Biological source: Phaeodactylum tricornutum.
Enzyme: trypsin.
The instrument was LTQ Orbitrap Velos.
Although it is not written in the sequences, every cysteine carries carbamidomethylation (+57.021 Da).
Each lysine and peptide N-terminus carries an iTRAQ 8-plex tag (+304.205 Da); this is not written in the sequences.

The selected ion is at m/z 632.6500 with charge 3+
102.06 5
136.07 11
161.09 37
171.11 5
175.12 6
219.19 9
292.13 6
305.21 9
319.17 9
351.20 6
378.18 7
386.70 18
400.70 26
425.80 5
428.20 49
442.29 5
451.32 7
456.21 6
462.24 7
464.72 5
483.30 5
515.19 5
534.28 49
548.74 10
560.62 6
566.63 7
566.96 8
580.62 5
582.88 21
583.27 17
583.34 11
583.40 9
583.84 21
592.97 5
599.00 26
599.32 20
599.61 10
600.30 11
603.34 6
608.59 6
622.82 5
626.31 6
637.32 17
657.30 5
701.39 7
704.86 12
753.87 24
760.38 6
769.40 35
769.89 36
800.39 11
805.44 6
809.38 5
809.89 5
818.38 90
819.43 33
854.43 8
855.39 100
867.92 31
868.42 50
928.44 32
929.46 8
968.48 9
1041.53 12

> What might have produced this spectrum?
AM[Oxidation]NYQIPTEDTHR 90%

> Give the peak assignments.
102.06 (imm E), 136.07 (imm Y), 175.12 (y1), 305.21 (intact tag), 428.20 (y7^2), 637.32 (b3), 657.30 (y5), 800.39 (b4), 855.39 (y7), 928.44 (b5), 968.48 (y8), 1041.53 (b6)

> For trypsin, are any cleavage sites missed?
The peptide contains none.

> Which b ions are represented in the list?
b3, b4, b5 and b6.

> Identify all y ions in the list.
y1, y5, y7 and y8.